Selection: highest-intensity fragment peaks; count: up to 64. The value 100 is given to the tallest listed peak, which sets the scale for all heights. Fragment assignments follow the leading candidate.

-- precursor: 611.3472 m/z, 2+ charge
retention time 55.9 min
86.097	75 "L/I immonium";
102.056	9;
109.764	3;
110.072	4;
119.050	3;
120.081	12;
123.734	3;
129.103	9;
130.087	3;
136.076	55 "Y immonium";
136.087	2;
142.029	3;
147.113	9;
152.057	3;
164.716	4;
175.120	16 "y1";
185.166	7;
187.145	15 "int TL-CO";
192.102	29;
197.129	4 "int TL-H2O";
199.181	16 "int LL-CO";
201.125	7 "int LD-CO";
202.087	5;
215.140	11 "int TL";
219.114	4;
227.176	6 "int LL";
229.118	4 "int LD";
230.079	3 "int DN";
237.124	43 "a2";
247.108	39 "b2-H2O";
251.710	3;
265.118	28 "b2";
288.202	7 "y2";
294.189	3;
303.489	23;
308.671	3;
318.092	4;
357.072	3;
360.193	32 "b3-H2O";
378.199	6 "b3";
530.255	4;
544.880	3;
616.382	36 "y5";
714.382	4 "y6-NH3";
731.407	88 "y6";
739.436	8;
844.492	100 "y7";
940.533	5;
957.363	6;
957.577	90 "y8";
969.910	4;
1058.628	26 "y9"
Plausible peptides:
1. YTLLDNTLLR (almost certain)
Elemental formula: C55H92N14O17; Calculated monoisotopic mass: 1220.6765 Da; Explained intensity: 79%; Cleavages seen: 7 of 9; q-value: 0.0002; Residues the ladder does not order: N6-L8

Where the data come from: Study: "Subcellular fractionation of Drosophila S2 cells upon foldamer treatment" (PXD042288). The sample was taken from Drosophila melanogaster. Sample details: material: cultured cells; medium: Schneider's Drosophila medium; time: 48 h. Proteins were cut into peptides with trypsin. Instrument used: Q Exactive HF. Fragmentation used: HCD.